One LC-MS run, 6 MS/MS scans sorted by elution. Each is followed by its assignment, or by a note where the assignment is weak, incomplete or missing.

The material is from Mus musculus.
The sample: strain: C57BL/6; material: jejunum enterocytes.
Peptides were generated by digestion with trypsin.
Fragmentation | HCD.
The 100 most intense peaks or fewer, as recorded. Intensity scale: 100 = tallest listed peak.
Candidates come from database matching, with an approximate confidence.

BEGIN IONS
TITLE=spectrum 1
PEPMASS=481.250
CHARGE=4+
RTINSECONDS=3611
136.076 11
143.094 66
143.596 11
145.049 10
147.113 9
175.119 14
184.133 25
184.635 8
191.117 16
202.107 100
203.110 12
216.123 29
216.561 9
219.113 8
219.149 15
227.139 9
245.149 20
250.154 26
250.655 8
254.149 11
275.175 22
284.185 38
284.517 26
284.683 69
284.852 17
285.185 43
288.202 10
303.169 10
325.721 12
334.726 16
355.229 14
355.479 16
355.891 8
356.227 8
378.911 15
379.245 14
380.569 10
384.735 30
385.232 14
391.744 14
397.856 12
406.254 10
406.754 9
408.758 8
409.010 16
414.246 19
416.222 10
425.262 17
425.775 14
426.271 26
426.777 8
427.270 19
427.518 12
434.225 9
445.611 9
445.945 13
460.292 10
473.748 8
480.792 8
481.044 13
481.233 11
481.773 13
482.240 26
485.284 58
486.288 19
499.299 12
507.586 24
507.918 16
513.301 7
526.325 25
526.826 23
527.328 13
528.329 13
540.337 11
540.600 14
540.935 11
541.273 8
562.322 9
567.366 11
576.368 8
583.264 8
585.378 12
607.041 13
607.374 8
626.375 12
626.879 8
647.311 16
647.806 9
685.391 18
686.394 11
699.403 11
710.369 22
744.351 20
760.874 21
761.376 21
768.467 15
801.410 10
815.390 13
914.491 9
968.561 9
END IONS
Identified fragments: 175.119 -> y1, 288.202 -> y2, 425.262 -> y3, 562.322 -> y4, 583.264 -> y9++, 647.311 -> y10++, 760.874 -> y13++, 507.586 -> y13+++, 303.169 -> b2, 801.410 -> y14-H2O++, 275.175 -> a2, 507.918 -> y13+++ isotope, 647.806 -> y10++ isotope, 761.376 -> y13++ isotope
Best candidate: [Acetyl]-LFVGGIKEDTEEHHLR
Probability correct: 0.35

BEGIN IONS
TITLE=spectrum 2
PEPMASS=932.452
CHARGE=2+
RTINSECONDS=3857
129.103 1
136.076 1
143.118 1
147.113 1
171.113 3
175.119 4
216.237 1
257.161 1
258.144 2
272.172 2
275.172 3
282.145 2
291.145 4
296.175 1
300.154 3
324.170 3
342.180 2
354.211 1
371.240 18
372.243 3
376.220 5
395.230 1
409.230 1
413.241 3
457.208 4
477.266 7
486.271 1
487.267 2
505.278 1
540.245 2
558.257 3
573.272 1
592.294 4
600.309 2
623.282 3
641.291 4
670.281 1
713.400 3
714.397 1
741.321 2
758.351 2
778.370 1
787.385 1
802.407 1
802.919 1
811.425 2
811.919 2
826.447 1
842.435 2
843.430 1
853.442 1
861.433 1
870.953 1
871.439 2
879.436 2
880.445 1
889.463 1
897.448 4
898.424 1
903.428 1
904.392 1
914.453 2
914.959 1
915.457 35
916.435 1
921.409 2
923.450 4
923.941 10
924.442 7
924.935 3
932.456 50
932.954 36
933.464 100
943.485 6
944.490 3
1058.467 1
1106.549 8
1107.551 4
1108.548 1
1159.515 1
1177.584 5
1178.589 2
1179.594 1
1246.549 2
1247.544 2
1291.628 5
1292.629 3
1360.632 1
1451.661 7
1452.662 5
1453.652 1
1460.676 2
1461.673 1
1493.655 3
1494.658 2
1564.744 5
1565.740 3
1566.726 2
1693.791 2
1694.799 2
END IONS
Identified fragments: 175.119 -> y1, 371.240 -> y3, 486.271 -> y4, 600.309 -> y5, 713.400 -> y6, 842.435 -> y7, 943.485 -> y8, 1106.549 -> y9, 1177.584 -> y10, 1291.628 -> y11, 1451.661 -> y12, 1564.744 -> y13, 1693.791 -> y14, 171.113 -> b1, 300.154 -> b2, 413.241 -> b3, 573.272 -> b4, 758.351 -> b6, 921.409 -> b7, 1493.655 -> b12, 257.161 -> y2-NH3, 354.211 -> y3-NH3, 282.145 -> b2-H2O, 395.230 -> b3-H2O, 670.281 -> b5-NH3, 741.321 -> b6-NH3, 904.392 -> b7-NH3, 1360.632 -> b11-H2O, 143.118 -> a1, 923.450 -> prec-H2O++, 923.941 -> prec-NH3++, 932.456 -> prec++, 136.076 -> imm. Y, 372.243 -> y3 isotope, 714.397 -> y6 isotope, 924.442 -> prec-NH3++ isotope, 924.935 -> prec-NH3++ 2nd isotope, 932.954 -> prec++ isotope, 944.490 -> y8 isotope, 1107.551 -> y9 isotope, 1108.548 -> y9 2nd isotope, 1178.589 -> y10 isotope, 1179.594 -> y10 2nd isotope, 1292.629 -> y11 isotope, 1452.662 -> y12 isotope, 1494.658 -> b12 isotope, 1565.740 -> y13 isotope, 1694.799 -> y14 isotope
Best candidate: [Acetyl]-KEIC[Carbamidomethyl]NAYTELNDPVR
Probability correct: 0.90
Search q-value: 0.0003

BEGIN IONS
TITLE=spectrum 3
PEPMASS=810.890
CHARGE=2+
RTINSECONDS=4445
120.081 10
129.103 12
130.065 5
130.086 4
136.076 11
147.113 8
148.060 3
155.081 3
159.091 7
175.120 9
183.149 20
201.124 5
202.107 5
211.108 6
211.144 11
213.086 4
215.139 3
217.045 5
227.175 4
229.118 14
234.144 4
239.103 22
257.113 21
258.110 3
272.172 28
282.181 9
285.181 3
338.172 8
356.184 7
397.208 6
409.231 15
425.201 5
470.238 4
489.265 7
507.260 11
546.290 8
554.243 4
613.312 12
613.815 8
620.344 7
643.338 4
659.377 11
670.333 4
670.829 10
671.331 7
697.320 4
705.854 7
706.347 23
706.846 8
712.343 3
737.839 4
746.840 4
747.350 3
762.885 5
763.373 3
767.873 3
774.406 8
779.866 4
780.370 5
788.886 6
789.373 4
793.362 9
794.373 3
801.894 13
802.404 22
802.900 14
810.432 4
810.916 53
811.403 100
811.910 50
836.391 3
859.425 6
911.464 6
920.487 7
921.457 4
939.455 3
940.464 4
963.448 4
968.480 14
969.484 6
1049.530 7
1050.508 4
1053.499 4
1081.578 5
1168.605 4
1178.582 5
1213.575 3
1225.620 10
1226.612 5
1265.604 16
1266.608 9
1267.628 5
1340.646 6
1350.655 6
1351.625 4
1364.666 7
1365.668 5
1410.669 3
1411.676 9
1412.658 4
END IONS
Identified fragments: 147.113 -> y1, 234.144 -> y2, 507.260 -> y4, 620.344 -> y5, 920.487 -> y8, 1049.530 -> y9, 1178.582 -> y10, 1265.604 -> y11, 1364.666 -> y12, 257.113 -> b2, 356.184 -> b3, 129.103 -> y1-H2O, 130.086 -> y1-NH3, 239.103 -> b2-H2O, 338.172 -> b3-H2O, 425.201 -> b4-H2O, 554.243 -> b5-H2O, 229.118 -> a2, 801.894 -> prec-H2O++, 1266.608 -> y11 isotope, 1365.668 -> y12 isotope
Best candidate: [Delta:H(2)C(2)]-ETVSEESNVLC[Carbamidomethyl]LSK
Probability correct: 0.80

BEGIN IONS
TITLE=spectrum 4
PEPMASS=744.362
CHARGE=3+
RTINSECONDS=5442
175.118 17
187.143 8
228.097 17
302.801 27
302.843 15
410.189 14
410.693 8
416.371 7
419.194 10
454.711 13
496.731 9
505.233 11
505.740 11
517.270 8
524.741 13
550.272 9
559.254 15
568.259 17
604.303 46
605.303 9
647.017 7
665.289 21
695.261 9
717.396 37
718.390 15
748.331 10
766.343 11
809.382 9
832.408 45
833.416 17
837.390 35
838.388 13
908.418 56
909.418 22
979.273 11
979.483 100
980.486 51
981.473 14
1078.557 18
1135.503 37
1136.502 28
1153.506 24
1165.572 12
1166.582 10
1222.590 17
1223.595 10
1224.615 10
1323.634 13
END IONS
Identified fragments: 175.118 -> y1, 517.270 -> y4, 604.303 -> y5, 717.396 -> y6, 832.408 -> y7, 979.483 -> y8, 1078.557 -> y9, 1165.572 -> y10, 1222.590 -> y11, 1323.634 -> y12, 665.289 -> b7, 766.343 -> b8, 837.390 -> b9, 419.194 -> b9++, 908.418 -> b10, 454.711 -> b10++, 505.233 -> b11++, 1153.506 -> b13, 748.331 -> b8-H2O, 410.189 -> b9-H2O++, 496.731 -> b11-NH3++, 524.741 -> b12-H2O++, 1135.503 -> b13-H2O, 568.259 -> b13-H2O++, 809.382 -> a9, 410.693 -> b9-H2O++ isotope, 605.303 -> y5 isotope, 833.416 -> y7 isotope, 838.388 -> b9 isotope, 909.418 -> b10 isotope, 980.486 -> y8 isotope, 1136.502 -> b13-H2O isotope, 1166.582 -> y10 isotope, 1223.595 -> y11 isotope
Best candidate: RGTGGVDTAATGSVFDISNLDR and a sodium ion in place of a proton (+21.982 Da), position not fixed by the fragments
Probability correct: 0.90

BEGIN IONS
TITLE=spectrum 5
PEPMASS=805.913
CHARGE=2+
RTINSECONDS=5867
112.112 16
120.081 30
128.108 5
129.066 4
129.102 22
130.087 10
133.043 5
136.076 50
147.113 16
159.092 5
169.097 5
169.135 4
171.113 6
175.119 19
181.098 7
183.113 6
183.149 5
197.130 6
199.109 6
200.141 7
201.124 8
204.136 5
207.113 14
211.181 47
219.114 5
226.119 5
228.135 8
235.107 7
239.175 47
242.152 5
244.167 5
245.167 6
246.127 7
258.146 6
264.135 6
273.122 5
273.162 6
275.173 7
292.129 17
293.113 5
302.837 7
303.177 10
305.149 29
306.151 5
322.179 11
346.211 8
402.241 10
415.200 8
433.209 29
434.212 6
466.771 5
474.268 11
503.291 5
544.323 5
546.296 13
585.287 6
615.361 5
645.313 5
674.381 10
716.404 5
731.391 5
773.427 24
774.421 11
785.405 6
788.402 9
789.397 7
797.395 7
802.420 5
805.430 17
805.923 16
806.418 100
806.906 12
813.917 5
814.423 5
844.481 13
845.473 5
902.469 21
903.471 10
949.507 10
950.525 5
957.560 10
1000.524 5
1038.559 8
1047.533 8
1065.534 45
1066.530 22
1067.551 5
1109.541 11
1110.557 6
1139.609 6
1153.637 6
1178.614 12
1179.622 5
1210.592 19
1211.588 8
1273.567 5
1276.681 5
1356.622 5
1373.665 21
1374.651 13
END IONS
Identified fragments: 175.119 -> y1, 303.177 -> y2, 544.323 -> y4, 615.361 -> y5, 716.404 -> y6, 773.427 -> y7, 902.469 -> y8, 1065.534 -> y9, 1178.614 -> y10, 305.149 -> b2, 433.209 -> b3, 546.296 -> b4, 1047.533 -> y9-H2O, 415.200 -> b3-H2O, 797.395 -> prec-NH3++, 136.076 -> imm. Y, 306.151 -> b2 isotope, 434.212 -> b3 isotope, 903.471 -> y8 isotope, 1066.530 -> y9 isotope, 1179.622 -> y10 isotope
Best candidate: [Formyl]-IYQIYEGTAQIQR
Probability correct: 0.85
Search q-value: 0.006

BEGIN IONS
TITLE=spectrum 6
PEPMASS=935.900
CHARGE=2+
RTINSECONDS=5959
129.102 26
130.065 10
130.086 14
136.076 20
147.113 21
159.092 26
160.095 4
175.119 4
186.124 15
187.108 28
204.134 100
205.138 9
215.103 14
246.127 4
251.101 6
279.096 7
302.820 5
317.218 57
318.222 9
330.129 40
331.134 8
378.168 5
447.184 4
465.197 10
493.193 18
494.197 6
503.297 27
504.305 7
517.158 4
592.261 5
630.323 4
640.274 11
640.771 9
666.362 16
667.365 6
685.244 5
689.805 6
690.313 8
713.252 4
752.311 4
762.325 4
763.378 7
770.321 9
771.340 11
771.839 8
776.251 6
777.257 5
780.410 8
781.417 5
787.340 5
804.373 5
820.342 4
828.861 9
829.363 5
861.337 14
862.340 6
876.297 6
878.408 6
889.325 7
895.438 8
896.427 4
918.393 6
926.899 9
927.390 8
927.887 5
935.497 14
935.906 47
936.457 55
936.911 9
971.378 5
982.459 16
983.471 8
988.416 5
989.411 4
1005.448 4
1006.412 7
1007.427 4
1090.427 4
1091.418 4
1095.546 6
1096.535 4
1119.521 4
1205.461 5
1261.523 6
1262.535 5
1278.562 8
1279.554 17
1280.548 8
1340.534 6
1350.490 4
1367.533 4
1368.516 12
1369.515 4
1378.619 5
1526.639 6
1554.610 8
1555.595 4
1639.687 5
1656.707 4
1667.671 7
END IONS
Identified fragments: none
Best candidate: no reliable match